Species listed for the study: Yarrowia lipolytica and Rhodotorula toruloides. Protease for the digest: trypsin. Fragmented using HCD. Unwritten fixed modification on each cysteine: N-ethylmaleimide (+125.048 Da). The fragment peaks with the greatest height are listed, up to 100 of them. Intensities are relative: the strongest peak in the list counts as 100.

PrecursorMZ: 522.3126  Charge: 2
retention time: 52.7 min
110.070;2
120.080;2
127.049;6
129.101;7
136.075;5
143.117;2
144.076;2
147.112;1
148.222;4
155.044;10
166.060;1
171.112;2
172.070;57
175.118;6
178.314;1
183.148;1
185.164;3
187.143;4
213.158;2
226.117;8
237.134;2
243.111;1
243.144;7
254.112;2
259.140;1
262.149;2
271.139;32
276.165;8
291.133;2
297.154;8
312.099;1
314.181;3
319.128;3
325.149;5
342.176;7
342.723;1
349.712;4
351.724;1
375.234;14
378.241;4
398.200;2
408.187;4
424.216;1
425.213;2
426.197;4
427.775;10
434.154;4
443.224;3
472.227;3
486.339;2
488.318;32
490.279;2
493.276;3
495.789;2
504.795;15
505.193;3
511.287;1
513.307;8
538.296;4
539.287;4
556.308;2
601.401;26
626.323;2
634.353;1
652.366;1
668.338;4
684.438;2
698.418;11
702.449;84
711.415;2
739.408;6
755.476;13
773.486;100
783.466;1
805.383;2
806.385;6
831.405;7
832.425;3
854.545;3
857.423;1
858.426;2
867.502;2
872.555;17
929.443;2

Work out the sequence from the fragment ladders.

The precursor ion (m/z 522.3126, charge 2+) has a neutral mass of 1042.611 Da.

Start at 19.018 (water plus a proton) and follow the y series from the C-terminus:
y1 175.118: +156.100 = R
y2 276.165: +101.047 = T
y3 375.234: +99.069 = V
y4 488.318: +113.084 = L/I
y5 601.401: +113.083 = L/I
y6 702.449: +101.048 = T
y7 773.486: +71.037 = A
y8 872.555: +99.069 = V
Delta (MH+ - last y): 171.06 = a gap, perhaps G + N

The b ladder begins at 1.007 (a proton) and is read from the N-terminus:
b2 172.070: +171.063 = a gap, perhaps G + N
b3 271.139: +99.069 = V
b4 342.176: +71.037 = A
b5 443.224: +101.048 = T
b6 556.308: +113.084 = L/I

Together the steps give {171.063}VATLLVTR, with each open stretch written as its mass. L is written for L/I.

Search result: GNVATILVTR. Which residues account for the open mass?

Gap 171.063 -> GN (171.064)
The whole peptide comes to 1042.613 Da, against 1042.611 measured.

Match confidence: 99%
Labelled peaks: 143.117 = VA-CO internal, 144.076 = a_2, 155.044 = b_2-NH3, 171.112 = VA internal, 172.070 = b_2, 175.118 = y_1, 185.164 = LV-CO internal, 213.158 = LV internal, 243.144 = a_3, 254.112 = b_3-NH3, 259.140 = y_2-NH3, 271.139 = b_3, 276.165 = y_2, 314.181 = a_4, 325.149 = b_4-NH3, 342.176 = b_4, 342.723 = y_6-H2O^2, 351.724 = y_6^2, 375.234 = y_3, 378.241 = y_7-H2O^2, 425.213 = b_5-H2O, 426.197 = b_5-NH3, 427.775 = y_8-H2O^2, 443.224 = b_5, 488.318 = y_4, 513.307 = parent-H2O^2, 538.296 = b_6-H2O, 556.308 = b_6, 601.401 = y_5, 652.366 = b_7-NH3, 684.438 = y_6-H2O, 702.449 = y_6, 755.476 = y_7-H2O, 773.486 = y_7, 854.545 = y_8-H2O, 872.555 = y_8